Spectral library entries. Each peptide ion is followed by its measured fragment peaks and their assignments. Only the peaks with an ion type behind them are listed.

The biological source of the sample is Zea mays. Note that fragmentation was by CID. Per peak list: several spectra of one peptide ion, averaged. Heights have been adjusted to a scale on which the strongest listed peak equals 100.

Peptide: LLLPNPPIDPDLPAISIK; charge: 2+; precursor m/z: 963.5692
227.172; 4 <b2>
340.253; 6 <b3>
347.223; 4 <y3>
534.320; 4 <b5-NH3>
551.346; 17 <b5>
628.393; 9 <y6>
648.399; 6 <b6>
688.385; 65 <y13^2+>
741.475; 5 <y7>
745.406; 4 <y14^2+>
745.907; 4 <y14^2+ isotope>
793.932; 100 <y15^2+>
850.474; 19 <y16^2+>
858.532; 3 <b8>
953.553; 17 <y9>
955.044; 6 <parent-NH3^2+>
973.557; 5 <b9>
1068.579; 5 <y10>
1278.716; 5 <y12>
1375.767; 9 <y13>
P(correct): 0.99